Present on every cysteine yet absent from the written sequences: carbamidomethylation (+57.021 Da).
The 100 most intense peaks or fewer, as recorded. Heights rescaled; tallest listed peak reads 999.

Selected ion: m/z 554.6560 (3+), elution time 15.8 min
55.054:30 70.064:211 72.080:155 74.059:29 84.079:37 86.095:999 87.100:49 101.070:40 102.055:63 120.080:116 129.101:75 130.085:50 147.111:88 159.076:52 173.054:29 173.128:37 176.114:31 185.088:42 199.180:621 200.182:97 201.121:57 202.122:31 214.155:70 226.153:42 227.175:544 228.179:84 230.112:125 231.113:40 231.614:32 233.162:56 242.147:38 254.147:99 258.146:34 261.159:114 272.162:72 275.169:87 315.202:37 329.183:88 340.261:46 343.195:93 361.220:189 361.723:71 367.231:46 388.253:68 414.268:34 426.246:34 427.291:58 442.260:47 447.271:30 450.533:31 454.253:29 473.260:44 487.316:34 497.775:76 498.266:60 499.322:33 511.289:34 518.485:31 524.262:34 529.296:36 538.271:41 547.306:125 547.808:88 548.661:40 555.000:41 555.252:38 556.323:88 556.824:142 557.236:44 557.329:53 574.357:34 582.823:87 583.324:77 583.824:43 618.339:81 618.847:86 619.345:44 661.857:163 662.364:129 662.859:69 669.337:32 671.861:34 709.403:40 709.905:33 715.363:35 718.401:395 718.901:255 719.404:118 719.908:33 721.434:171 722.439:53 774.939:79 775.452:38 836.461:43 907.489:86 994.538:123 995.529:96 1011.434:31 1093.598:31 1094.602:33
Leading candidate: LLLSAAVSADPHVIQK
ID confidence: very strong
Mods: none
Molecular formula: C75H128N20O22
Matched intensity: 75%
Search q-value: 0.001
Residues the ladder does not order: P11-H12
Peak identities:
70.064,imm. P
72.080,imm. V
74.059,y1++
86.095,imm. L/I
87.100,imm. L/I isotope
101.070,imm. Q
129.101,y1-H2O
130.085,y1-NH3
147.111,y1
159.076,SA internal
199.180,a2
200.182,a2 isotope
214.155,IQ-CO internal
227.175,b2
228.179,b2 isotope
230.112,SAA internal
242.147,IQ internal
254.147,LSA-H2O internal
258.146,y2-NH3
272.162,LSA internal
275.169,y2
329.183,SAAV internal
340.261,b3
343.195,LSAA internal
361.220,y6++
361.723,y6++ isotope
388.253,y3
427.291,b4
447.271,PHVI internal
454.253,y8++
487.316,y4
497.775,y9++
547.306,y10++
547.808,y10++ isotope
548.661,parent-H2O+++
582.823,y11++
583.324,y11++ isotope
583.824,y11++ 2nd isotope
618.339,y12++
661.857,y13++
662.364,y13++ isotope
709.403,y14-H2O++
709.905,y14-H2O++ isotope
718.401,y14++
718.901,y14++ isotope
719.404,y14++ 2nd isotope
719.908,y14++ 3rd isotope
721.434,y6
722.439,y6 isotope
774.939,y15++
836.461,y7
907.489,y8
994.538,y9
1093.598,y10
1094.602,y10 isotope

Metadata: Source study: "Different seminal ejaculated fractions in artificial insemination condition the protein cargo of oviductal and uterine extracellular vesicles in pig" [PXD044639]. The sample was prepared from Sus scrofa domesticus. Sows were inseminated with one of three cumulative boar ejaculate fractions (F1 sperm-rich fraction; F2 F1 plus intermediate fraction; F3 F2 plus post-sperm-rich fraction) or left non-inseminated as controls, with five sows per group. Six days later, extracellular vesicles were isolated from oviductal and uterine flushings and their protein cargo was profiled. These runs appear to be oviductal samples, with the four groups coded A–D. Oviductal flushing EVs isolated by serial ultracentrifugation; in-solution trypsin digestion with ProteaseMax, DTT/IAA; AdvanceBio Peptide Mapping C18 column, 0–40% acetonitrile gradient; Agilent 6550 Q-TOF, positive ESI, auto MS/MS. Recorded for this sample: strain: Large White x Landrace crossbred sows; time: day 6 after onset of estrus or insemination; method: Agilent 6550 Q-TOF, reversed-phase C18, positive ESI, auto MS/MS. Proteolysis: trypsin. Ions fragmented via CID.